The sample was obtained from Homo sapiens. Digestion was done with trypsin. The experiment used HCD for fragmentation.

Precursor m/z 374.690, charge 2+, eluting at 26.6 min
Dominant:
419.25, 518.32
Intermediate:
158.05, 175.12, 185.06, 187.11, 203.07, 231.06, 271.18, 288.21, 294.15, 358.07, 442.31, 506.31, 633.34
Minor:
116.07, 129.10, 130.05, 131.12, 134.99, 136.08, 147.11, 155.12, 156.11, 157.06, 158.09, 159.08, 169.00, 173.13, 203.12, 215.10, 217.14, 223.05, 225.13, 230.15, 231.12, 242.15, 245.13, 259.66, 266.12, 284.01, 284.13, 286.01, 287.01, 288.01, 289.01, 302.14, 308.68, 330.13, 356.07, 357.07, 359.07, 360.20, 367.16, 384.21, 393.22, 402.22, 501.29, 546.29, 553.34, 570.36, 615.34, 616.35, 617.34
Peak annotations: 175.12 -> y1; 288.21 -> y2; 419.25 -> y3; 518.32 -> y4; 259.66 -> y4(2+); 633.34 -> y5; 231.06 -> b2; 330.13 -> b3; 158.09 -> y1-NH3; 271.18 -> y2-NH3; 402.22 -> y3-NH3; 501.29 -> y4-NH3; 615.34 -> y5-H2O; 203.07 -> a2; 302.14 -> a3; 187.11 -> internal DV-CO; 203.12 -> internal VM-CO; 215.10 -> internal DV; 217.14 -> internal MI-CO; 231.12 -> internal VM; 245.13 -> internal MI
Candidate sequences:
1) N[Deamidated]DVMIR | very strong
Modified residues: deamidation on N1
Elemental formula: C30H53N9O11S
Calculated monoisotopic mass: 747.3585 Da
Share of listed intensity explained: 61%
Bonds covered: 5 of 5
Order taken from the database: none